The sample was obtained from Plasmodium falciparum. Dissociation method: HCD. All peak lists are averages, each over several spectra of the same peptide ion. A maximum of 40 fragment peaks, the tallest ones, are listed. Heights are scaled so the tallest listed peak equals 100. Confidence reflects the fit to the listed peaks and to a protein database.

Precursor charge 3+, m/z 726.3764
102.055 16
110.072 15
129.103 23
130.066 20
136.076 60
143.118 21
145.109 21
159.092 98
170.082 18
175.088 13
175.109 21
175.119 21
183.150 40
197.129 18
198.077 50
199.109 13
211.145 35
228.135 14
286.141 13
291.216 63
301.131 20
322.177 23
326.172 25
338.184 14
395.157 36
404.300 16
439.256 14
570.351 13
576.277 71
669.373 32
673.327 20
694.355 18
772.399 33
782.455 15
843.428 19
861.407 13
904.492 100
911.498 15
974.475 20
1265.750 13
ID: [iTRAQ4plex]-TSNEPVW[Oxidation]WLPIINEYR (high) or [iTRAQ4plex]-TSNEPVWW[Oxidation]LPIINEYR (very low)
Organism: Plasmodium falciparum
Stretches of unproven order: T1-E4, W8-L9, P10-I11, I12-E14
Fragment annotation for the first candidate: 904.492 [y7] | 159.092 [imm. W] | 576.277 [b4] | 136.076 [imm. Y] | 183.150 [int LP-CO] | 211.145 [int LP] | 772.399 [b6] | 326.172 [int EPV] | 175.119 [y1] | 145.109 [intact tag] | 673.327 [b5] | 974.475 [b7] | 694.355 [y5] | 197.129 [int PV] | 102.055 [imm. E] | 338.184 [y2] | 228.135 [int IN]